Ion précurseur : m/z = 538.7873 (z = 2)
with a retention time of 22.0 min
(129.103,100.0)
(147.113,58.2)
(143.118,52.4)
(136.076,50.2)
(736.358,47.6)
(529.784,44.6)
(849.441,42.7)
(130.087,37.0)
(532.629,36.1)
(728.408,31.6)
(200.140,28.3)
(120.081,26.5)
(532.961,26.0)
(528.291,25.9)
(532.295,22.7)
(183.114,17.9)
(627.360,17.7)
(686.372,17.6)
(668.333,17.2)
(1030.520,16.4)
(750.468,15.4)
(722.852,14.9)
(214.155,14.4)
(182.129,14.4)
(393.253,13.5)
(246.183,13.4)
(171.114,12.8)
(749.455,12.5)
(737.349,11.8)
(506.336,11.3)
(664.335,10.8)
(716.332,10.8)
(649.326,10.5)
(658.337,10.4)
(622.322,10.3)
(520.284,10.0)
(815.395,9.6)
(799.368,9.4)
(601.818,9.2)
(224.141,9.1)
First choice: QVLSEEMIK - 99%
Precursor error: +1.6 ppm
Intensity explained: 43%
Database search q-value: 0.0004
Protein: Phosphoenolpyruvate synthase (ppsA, Q6LY97)
Position in protein: 273-281
Organism: Methanococcus maripaludis
Fragment ions:
- y1-H2O+, 129.103
- y1+, 147.113
- y6+, 736.358
- prec-H2O++, 529.784
- y7+, 849.441
- y1-NH3+, 130.087
- a2+, 200.140
- b6-H2O+, 668.333
- y5+, 649.326
- y4+, 520.284
- b7-H2O+, 799.368

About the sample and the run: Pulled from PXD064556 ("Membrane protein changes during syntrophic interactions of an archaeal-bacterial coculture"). The study's record names Nitratidesulfovibrio vulgaris str. Hildenborough and Methanococcus maripaludis S2. The sample: material: whole cells; medium: CCMA medium, anaerobic, 37 °C; time: stationary phase. The proteins were cleaved with trypsin. Precursors were fragmented using HCD; instrument: Orbitrap Exploris 480.